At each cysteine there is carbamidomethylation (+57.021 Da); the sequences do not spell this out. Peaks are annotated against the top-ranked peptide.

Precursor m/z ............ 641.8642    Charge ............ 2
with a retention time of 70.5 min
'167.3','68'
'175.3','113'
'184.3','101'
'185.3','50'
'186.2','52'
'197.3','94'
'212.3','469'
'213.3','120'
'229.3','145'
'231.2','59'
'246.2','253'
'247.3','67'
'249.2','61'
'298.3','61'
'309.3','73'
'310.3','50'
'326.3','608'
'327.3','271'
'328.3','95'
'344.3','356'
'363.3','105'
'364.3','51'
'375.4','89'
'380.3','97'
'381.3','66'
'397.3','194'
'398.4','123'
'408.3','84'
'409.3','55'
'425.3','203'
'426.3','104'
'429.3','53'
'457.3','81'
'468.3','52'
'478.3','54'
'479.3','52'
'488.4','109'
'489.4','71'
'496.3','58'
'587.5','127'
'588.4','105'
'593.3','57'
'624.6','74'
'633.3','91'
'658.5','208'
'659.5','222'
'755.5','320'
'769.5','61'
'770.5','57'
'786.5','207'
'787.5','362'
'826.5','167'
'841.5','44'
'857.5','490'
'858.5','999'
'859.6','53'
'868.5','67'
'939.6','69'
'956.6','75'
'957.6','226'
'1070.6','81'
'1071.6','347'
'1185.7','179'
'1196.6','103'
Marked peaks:
* 175.3 = y1 +R
* 658.5 = y6
* 755.5 = y7 +P
* 826.5 = y8 +A
* 939.6 = y9 +I
* 1070.6 = y10 +M
* 344.3 = b3 +(+42.01)-IGM
* 457.3 = b4 +I
* 326.3 = b3-H2O
* 429.3 = a4
Matches:
1) (+42.01)-IGMIAPEAVALR (likely, 75%)
Neutral mass: 1281.714 Da

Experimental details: The specimen is from Salmonella phage SPN3US. Recorded for this sample: material: cells; medium: M9CA medium with glucose. Cleavage enzyme: trypsin. Analysis was carried out on Orbitrap Fusion Lumos. Fragment masses are of low resolution, good to about 0.5 m/z.